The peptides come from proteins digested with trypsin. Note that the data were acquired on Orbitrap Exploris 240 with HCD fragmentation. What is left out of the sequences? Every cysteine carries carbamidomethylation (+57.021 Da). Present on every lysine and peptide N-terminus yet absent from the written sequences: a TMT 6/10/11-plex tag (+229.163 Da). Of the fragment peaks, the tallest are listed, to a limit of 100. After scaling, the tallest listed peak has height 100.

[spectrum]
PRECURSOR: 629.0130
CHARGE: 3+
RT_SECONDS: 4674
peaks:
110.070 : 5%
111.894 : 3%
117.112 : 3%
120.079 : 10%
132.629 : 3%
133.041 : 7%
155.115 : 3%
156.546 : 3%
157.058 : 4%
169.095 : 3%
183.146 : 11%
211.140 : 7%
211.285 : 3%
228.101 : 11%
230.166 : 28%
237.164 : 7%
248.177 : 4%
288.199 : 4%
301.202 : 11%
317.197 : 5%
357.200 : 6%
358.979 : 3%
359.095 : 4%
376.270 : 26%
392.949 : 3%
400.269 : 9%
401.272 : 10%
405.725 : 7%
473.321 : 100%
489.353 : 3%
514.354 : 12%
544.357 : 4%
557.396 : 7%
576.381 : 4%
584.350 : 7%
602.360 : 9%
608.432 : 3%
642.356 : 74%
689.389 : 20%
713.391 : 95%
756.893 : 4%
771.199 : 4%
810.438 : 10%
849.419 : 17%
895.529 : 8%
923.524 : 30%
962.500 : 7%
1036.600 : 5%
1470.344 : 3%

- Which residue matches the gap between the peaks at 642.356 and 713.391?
  Gap: 71.035 | Match: alanine (A) | Residue mass: 71.037

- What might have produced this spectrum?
  SPLDAPLLCSEPK
Assignment confidence: very strong

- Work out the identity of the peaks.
    133.04 C(cam) immonium
  169.10 internal-AP
  183.15 internal-PL-CO
  211.14 internal-PL
  230.17 intact tag
  237.16 y2++
  317.20 b1+
  376.27 y1+
  473.32 y2+
  584.35 y3-H2O+
  602.36 y3+
  642.36 b4+
  689.39 y4+
  713.39 b5+
  810.44 b6+
  849.42 y5+
  895.53 a7+
  923.52 b7+
  962.50 y6+
  1036.60 b8+

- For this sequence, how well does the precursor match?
  The mass error is -13.8 ppm, as the calculated m/z is 629.0217.

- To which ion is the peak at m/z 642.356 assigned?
  m/z 642.356 represents b4+, namely the first 4 residues (SPLD), charge 1+.